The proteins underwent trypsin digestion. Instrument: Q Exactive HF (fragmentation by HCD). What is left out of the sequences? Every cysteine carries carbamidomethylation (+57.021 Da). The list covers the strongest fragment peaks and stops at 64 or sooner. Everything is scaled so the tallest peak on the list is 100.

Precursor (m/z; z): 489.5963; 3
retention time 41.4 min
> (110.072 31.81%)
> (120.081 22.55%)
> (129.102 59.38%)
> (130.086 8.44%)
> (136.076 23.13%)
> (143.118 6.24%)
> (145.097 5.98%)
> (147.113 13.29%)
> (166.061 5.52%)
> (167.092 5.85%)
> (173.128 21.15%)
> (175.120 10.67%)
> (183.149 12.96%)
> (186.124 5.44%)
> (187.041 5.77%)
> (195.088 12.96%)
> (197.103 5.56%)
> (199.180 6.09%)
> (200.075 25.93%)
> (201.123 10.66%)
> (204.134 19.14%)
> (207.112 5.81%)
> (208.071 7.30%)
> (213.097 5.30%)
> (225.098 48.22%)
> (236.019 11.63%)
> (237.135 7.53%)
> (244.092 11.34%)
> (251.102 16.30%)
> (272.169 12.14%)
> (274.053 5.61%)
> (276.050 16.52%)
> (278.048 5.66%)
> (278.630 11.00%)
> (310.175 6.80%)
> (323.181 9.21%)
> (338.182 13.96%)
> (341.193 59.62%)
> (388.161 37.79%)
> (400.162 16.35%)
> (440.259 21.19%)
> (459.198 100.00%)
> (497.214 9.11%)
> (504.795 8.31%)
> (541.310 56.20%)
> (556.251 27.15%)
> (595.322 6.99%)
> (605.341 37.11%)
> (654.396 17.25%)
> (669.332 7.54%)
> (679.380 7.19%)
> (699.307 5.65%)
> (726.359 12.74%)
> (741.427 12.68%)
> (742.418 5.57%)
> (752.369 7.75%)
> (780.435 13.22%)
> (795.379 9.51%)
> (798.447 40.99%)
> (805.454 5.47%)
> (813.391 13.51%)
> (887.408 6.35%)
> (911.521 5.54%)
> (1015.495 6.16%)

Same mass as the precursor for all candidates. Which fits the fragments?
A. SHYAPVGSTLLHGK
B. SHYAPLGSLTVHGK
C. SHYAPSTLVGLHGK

B, which is SHYAPLGSLTVHGK.

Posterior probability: 99%
Peaks accounted for: 110.072 = Imm-H | 129.102 = y1-H2O | 130.086 = y1-NH3 | 136.076 = Imm-Y | 147.113 = y1 | 167.092 = internal-HG-CO | 173.128 = internal-SL-CO | 186.124 = y2-H2O | 195.088 = internal-HG | 197.103 = a2 | 201.123 = internal-SL | 204.134 = y2 | 225.098 = b2 | 237.135 = internal-VH | 278.630 = b5++ | 323.181 = y3-H2O | 338.182 = internal-TVH | 341.193 = y3 | 388.161 = b3 | 440.259 = y4 | 459.198 = b4 | 504.795 = y10++ | 541.310 = y5 | 556.251 = b5 | 654.396 = y6 | 669.332 = b6 | 726.359 = b7 | 741.427 = y7 | 780.435 = y8-H2O | 795.379 = b8-H2O | 798.447 = y8 | 813.391 = b8 | 911.521 = y9